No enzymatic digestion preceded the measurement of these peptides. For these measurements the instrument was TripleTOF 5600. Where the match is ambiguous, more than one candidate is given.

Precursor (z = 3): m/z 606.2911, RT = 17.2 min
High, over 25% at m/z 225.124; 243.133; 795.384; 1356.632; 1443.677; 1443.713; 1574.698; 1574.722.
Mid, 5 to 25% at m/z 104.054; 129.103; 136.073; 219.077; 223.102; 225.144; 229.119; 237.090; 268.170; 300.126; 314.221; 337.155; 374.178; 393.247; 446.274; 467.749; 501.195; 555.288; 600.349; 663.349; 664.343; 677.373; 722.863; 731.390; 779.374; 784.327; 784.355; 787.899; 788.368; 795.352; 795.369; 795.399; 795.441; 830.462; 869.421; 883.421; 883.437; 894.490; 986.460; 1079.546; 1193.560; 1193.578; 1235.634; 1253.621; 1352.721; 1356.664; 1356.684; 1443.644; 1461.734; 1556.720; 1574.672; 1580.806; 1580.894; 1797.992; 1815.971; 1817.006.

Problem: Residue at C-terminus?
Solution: N (asparagine).

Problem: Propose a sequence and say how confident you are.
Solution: [Acetyl]-SIMSYNGGAVMAM[Oxidation]KGKN
Est. probability: 85%

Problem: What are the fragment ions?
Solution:
446.274: y4
664.343: y6
795.384: y7
1079.546: y11
1193.578: y12
1356.632: y13
1443.677: y14
1574.722: y15
243.133: b2
374.178: b3
1556.720: b15
600.349: y6-CH4SO
731.390: y7-CH4SO
830.462: y8-CH4SO
225.124: b2-H2O
314.221: internal-KGK
104.054: imm. M
136.073: imm. Y